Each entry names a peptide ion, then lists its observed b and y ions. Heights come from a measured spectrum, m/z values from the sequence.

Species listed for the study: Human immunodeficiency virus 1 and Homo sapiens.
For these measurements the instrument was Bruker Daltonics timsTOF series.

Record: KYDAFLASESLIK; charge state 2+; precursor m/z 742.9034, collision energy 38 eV
260.197 73 y2
407.193 59 b3
460.313 100 y4
625.298 93 b5
676.388 99 y6
738.382 74 b6
747.425 79 y7
809.419 49 b7
860.509 77 y8
896.451 76 b8
1007.577 36 y9
1078.614 44 y10
1193.641 71 y11

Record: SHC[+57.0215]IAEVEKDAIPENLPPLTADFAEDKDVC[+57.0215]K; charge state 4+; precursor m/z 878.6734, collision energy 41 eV
225.098 10 b2
307.143 7 y2
325.171 10 y5++
382.684 11 y6++
385.129 34 b3
406.212 10 y3
482.724 7 y8++
498.213 21 b4
521.239 11 y4
527.753 8 b9++
556.258 21 y9++
569.250 9 b5
585.266 37 b10++
613.772 6 y10++
620.785 76 b11++
649.290 18 y11++
649.334 10 y5
677.327 61 b12++
698.293 25 b6
699.814 9 y12++
725.853 11 b13++
756.356 12 y13++
764.361 11 y6
790.375 16 b14++
797.361 22 b7
804.882 15 y14++
847.396 18 b15++
853.409 100 y15++
893.403 6 y7
903.938 22 b16++
909.951 13 y16++
926.404 16 b8
952.465 6 b17++
964.440 9 y8
966.972 10 y17++
1031.494 8 y18++
1054.499 6 b9
1057.533 7 b19++
1080.020 54 y19++
1108.057 11 b20++
1111.509 5 y9
1136.562 9 y20++
1169.526 14 b10
1172.080 7 y21++
1201.089 8 b22++
1226.536 5 y10
1229.594 7 y22++
1240.563 14 b11
1297.573 9 y11
1353.647 9 b12
1398.621 8 y12
1511.705 13 y13
1608.757 7 y14

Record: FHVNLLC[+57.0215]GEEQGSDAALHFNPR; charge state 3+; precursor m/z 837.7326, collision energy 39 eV
272.172 19 y2
285.135 66 b2
335.675 60 y5++
384.203 18 b3
386.215 30 y3
392.217 29 y6++
427.735 44 y7++
463.254 52 y8++
471.237 26 b8++
498.246 26 b4
520.767 39 y9++
533.283 45 y4
535.758 15 b9++
564.283 40 y10++
592.794 48 y11++
611.330 53 b5
656.823 57 y12++
664.309 27 b11++
670.342 86 y5
692.819 27 b12++
721.345 24 y13++
724.414 26 b6
736.335 27 b13++
783.426 67 y6
785.866 23 y14++
793.849 30 b14++
814.377 83 y15++
829.367 29 b15++
854.463 44 y7
864.886 28 b16++
884.445 20 b7
894.392 52 y16++
925.500 35 y8
941.466 52 b8
950.934 50 y17++
989.957 29 b18++
1007.476 22 y18++
1040.527 22 y9
1063.492 24 b19++
1064.497 100 y19++
1070.509 34 b9
1114.032 57 y20++
1120.513 17 b20++
1127.559 40 y10
1182.561 18 y21++
1184.581 39 y11
1199.551 27 b10
1627.746 20 y15

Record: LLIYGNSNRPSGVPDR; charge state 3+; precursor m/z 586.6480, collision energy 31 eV
227.175 26 b2
290.146 40 y2
387.199 24 y3
499.262 44 y9++
599.800 30 y11++
608.328 33 b11++
628.311 28 y12++
630.321 33 y6
709.842 100 y13++
727.373 50 y7
766.384 53 y14++
822.926 39 y15++
883.474 29 y8

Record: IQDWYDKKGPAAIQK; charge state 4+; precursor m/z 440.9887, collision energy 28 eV
275.171 66 y2
314.195 61 y6++
357.177 69 b3
388.255 72 y3
459.293 97 y4
470.801 100 y9++
475.224 37 b7++
528.314 69 y10++
530.330 64 y5
543.256 40 b4
609.846 78 y11++
627.382 45 y6
684.404 63 y7
760.399 48 y13++
812.499 46 y8
1055.621 39 y10

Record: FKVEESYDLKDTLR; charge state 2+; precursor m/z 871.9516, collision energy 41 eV
276.171 44 b2
375.239 47 b3
389.251 49 y3
504.278 52 y4
504.282 57 b4
632.373 43 y5
720.356 41 b6
745.457 100 y6
883.420 43 b7
998.447 49 b8
1023.547 45 y8
1110.579 48 y9
1368.664 52 y11
1467.733 59 y12

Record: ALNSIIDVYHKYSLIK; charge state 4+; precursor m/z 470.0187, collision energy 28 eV
373.281 41 y3
386.203 73 b4
444.769 39 y7++
526.300 100 y8++
575.835 58 y9++
623.376 39 y5
633.348 99 y10++
689.890 54 y11++
751.471 39 y6
789.948 49 y13++
846.970 71 y14++
888.530 58 y7

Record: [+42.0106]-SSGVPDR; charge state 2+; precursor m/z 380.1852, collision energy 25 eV
217.082 39 b2
274.103 54 b3
290.146 81 y2
373.172 29 b4
387.199 95 y3
486.267 34 y4
543.289 100 y5
630.321 20 y6

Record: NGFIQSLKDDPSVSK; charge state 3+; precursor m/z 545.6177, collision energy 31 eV
259.153 64 y5++
319.140 68 b3
333.213 22 y3
420.245 28 y4
432.224 23 b4
438.227 37 y8++
494.769 27 y9++
502.264 58 b9++
517.298 100 y5
538.285 37 y10++
560.283 65 b5
602.314 35 y11++
632.325 34 y6
658.856 39 y12++
701.354 25 b13++
732.391 31 y13++
747.352 51 y7
760.901 66 y14++
875.447 20 y8
1075.563 24 y10